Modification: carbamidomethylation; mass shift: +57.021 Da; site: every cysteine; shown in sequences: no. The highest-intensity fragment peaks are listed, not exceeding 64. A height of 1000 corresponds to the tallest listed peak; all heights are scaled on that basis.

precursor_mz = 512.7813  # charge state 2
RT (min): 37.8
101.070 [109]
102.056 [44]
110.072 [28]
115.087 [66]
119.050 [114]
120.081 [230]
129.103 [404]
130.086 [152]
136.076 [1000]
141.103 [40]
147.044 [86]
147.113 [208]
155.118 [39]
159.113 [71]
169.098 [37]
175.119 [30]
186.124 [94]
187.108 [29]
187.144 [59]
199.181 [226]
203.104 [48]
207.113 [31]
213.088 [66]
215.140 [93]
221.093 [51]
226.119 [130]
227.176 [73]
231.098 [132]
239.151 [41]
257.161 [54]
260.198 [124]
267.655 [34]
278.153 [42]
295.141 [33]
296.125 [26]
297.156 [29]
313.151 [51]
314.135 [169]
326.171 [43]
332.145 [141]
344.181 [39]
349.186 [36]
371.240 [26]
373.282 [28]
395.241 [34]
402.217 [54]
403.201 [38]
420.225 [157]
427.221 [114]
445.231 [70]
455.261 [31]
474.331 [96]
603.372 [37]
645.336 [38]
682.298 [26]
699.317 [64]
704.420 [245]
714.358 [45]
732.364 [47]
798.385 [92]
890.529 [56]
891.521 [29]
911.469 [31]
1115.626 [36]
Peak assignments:
m/z 147.113: y1
m/z 278.153: y2
m/z 699.317: y6
m/z 798.385: y7
m/z 911.469: y8
m/z 227.176: b2
m/z 129.103: y1-H2O
m/z 130.086: y1-NH3
m/z 199.181: a2
m/z 136.076: imm Y
Proposed sequence: ILVNGSYMK
Reliability: 0.99
Mods: none; Cleavages seen: 5 of 8; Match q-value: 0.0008
Likely co-fragmented peptide: YGKAPQSVTETLIK (3+, m/z 512.29): b2 221.093, y2 260.198, b3 349.186, y3 373.282, b4 420.225, y4 474.331, y5 603.372, b6 645.336, y6 704.420

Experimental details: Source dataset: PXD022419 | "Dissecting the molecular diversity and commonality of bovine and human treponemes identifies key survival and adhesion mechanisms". For digestion, trypsin was used. The instrument used was Q Exactive.